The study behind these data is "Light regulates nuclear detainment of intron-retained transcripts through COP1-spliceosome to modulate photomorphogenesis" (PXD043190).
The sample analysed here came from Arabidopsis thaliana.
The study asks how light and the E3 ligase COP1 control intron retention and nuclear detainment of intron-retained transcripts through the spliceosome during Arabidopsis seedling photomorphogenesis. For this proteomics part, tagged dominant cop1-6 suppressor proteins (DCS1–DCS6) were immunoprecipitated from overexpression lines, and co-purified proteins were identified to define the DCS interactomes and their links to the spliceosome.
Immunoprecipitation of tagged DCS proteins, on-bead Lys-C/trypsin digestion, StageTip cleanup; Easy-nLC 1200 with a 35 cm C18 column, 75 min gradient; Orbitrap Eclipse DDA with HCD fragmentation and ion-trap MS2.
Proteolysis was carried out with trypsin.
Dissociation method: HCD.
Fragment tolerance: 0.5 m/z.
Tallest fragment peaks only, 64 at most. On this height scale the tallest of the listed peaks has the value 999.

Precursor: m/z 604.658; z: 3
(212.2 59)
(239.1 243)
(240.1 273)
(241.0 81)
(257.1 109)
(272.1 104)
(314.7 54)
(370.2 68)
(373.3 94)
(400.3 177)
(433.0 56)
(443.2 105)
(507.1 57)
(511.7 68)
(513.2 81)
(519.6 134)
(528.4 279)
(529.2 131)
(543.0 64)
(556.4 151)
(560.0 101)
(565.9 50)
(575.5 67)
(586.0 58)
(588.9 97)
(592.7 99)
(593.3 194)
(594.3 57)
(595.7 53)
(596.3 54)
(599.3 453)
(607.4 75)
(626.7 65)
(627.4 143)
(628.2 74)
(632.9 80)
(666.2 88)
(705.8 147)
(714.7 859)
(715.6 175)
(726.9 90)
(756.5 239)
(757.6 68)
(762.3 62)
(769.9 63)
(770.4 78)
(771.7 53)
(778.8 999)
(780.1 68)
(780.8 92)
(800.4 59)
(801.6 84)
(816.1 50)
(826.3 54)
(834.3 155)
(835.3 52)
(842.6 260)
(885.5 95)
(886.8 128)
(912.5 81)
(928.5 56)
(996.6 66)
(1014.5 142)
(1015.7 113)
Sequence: KQKPNTTEEEVKQPR
Estimated confidence: 99%
Molecular formula: C76H130N24O27 | Calculated monoisotopic mass: 1810.9537 Da | Cleavages seen: 11 of 14 | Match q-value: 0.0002 | Observed mass: 1810.952 Da
What each peak is: 239.1 is b2-H2O; 240.1 is b2-NH3; 257.1 is b2; 272.1 is y2; 443.2 is y7++; 519.6 is y13+++ or b9-H2O++; 528.4 is y4; 529.2 is y4 isotope; 593.3 is b10++; 596.3 is b5; 627.4 is y5; 628.2 is y5 isotope; 666.2 is y11++; 714.7 is y12++; 756.5 is y6; 757.6 is y6 isotope; 778.8 is y13++; 842.6 is y14++; 885.5 is y7; 1014.5 is y8